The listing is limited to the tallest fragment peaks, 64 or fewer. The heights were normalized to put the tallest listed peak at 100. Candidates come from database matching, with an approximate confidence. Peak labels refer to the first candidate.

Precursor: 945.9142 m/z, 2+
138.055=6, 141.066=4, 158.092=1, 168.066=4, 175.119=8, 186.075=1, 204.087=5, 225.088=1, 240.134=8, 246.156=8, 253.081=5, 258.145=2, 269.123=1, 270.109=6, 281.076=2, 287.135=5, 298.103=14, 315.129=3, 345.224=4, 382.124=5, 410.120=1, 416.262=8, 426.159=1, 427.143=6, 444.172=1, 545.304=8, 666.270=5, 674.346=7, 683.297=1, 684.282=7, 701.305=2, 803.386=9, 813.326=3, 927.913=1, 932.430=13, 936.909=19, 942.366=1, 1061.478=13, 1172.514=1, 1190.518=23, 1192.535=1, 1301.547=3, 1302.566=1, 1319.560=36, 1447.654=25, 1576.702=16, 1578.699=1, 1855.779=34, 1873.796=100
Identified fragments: y1-NH3 = 158.092 | y1 = 175.119 | int. EK-H2O = 240.134 | y2 = 246.156 | int. EK = 258.145 | a2 = 287.135 | b2-NH3 = 298.103 | b2 = 315.129 | y3 = 345.224 | y4 = 416.262 | b3-H2O = 426.159 | b3-NH3 = 427.143 | b3 = 444.172 | y5 = 545.304 | y6 = 674.346 | b5-H2O = 683.297 | b5-NH3 = 684.282 | b5 = 701.305 | y7 = 803.386 | b6-NH3 = 813.326 | y8 = 932.430 | precursor-H2O++ = 936.909 | b7-NH3 = 942.366 | y9 = 1061.478 | y10-H2O = 1172.514 | y10 = 1190.518 | y11-H2O = 1301.547 | y11 = 1319.560 | y12 = 1447.654 | y13 = 1576.702
Peptide matches: {"QE(cam)EKEEEEEEEAVAR": "55%", "(cam)-QEEKEEEEEEEAVAR": "5%", "something else": "40%"}
Positional isomers that this scan does not fully resolve.
Neutral mass: 1889.814 Da

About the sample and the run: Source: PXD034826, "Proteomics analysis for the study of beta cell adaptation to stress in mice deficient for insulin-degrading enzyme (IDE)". Origin (species): Mus musculus. Conditions of this sample: strain: NOD; material: pancreatic islets. Protein cleavage by trypsin. The mass spectrometer used for acquisition was timsTOF. Charge deconvolution was applied to those fragments whose charge was readable.